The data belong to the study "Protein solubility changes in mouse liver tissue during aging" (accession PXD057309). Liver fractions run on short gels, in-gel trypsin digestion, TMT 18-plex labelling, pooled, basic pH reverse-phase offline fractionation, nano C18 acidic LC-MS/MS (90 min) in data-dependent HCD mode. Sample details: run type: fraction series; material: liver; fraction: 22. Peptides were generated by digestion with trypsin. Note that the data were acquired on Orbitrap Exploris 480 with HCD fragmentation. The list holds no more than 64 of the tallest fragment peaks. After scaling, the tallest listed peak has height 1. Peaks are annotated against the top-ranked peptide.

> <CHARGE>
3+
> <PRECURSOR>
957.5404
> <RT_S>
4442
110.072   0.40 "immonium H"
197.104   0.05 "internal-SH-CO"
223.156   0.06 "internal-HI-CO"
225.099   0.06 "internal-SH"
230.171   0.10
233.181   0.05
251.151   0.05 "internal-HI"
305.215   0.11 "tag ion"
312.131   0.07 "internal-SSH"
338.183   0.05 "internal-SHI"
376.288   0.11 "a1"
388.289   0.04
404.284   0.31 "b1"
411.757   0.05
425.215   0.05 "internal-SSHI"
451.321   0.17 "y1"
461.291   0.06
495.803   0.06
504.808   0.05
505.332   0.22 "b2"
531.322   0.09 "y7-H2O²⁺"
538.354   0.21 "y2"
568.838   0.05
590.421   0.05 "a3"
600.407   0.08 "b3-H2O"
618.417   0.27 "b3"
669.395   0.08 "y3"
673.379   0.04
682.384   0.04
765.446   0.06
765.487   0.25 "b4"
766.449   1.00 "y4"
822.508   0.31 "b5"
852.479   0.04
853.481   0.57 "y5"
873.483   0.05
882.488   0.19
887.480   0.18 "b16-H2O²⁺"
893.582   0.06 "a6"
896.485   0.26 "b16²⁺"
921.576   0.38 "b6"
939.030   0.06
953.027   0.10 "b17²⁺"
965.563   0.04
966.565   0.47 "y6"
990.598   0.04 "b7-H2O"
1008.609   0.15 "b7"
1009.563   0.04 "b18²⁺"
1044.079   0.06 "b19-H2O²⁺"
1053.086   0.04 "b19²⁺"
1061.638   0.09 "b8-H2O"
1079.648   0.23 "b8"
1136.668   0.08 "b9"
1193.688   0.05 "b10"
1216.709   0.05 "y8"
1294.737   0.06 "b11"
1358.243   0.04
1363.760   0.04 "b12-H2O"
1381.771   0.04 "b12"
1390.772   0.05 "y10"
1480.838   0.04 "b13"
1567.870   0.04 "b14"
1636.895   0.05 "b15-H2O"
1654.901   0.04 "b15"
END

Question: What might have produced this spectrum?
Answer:
1. (+304.21)-VTIFGVSAGGTSVSSHILSPMSK(+304.21): very strong, 99%

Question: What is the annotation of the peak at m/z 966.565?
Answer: It is y6 at m/z 966.565: the last 6 residues (LSPMSK), charge 1+.

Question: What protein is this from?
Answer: Pyrethroid hydrolase Ces2a (Ces2a, Q8QZR3), residues 221 to 243.